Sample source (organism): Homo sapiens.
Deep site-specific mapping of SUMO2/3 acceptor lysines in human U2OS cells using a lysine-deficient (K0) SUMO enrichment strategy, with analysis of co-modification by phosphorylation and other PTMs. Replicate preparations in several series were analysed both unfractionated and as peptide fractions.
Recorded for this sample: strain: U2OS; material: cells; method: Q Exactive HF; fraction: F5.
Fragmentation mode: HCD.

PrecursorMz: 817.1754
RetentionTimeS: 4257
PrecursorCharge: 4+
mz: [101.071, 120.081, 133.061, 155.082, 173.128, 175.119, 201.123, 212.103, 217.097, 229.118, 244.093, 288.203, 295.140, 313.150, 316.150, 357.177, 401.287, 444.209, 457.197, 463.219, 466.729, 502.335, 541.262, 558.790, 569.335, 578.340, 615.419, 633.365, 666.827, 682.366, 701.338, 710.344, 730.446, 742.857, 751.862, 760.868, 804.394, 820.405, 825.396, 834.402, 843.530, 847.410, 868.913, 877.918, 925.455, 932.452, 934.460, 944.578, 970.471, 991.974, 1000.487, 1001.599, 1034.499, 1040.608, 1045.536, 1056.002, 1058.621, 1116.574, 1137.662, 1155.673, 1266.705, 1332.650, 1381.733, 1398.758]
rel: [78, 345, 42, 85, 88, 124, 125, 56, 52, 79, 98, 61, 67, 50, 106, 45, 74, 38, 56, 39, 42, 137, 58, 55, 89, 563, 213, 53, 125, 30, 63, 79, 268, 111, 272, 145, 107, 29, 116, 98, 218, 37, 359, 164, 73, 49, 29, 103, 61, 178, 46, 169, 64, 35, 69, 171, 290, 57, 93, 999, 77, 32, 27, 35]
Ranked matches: {"[+43.0058]-PC[+57.0215]RPLHQLATDSTFSLDQPGGTLDLTLIR": 0.99}
PTMs: carbamylation on the N-terminus and carbamidomethylation on C2; Formula: C141H229N41O46S; Monoisotopic mass: 3264.6561 Da; Mass error: +5.0 ppm; Bonds covered: 23 of 28; Protein match: Transcription intermediary factor 1-beta (TRIM28, Q13263); Protein positions: 716-744; Organism: Homo sapiens; Neutral mass: 3264.672 Da
Marked peaks: 1155.673 [y11] | 578.340 [y11^2] | 868.913 [b15-H2O^2] | 120.081 [Imm-F] | 1058.621 [y10] | 751.862 [b13-H2O^2] | 730.446 [y6] | 843.530 [y7] | 615.419 [y5] | 991.974 [b17^2] | 1056.002 [b18^2] | 1001.599 [y9] | 877.918 [b15^2] | 760.868 [b13^2] | 502.335 [y4] | 201.123 [int(SL)] | 666.827 [b11^2] | 175.119 [y1] | 825.396 [b14-H2O^2] | 804.394 [b6] | 316.150 [int(SLD)] | 944.578 [y8] | 244.093 [int(DQ)] | 834.402 [b14^2] | 1137.662 [y11-H2O] | 569.335 [y11-H2O^2] | 173.128 [int(SL-CO)] | 155.082 [int(PG)] | 710.344 [b12^2] | 229.118 [int(LD)] | 101.071 [Imm-Q] | 1266.705 [y12-NH3] | 401.287 [y3] | 925.455 [b16-H2O^2] | 1045.536 [b8] | 701.338 [b12-H2O^2] | 288.203 [y2] | 541.262 [int(PGGTLD)] | 1116.574 [b9] | 457.197 [b3] | 212.103 [int(PGG)] | 558.790 [b9^2] | 633.365 [y12-H2O^2] | 313.150 [int(PGGT)] | 932.452 [b7] | 357.177 [int(LDQ)] | 466.729 [b7^2] | 463.219 [int(FSLD)] | 444.209 [int(SLDQ)] | 1398.758 [y13] | 1040.608 [y10-H2O] | 1332.650 [b11] | 934.460 [b16^2] | 1381.733 [y13-NH3]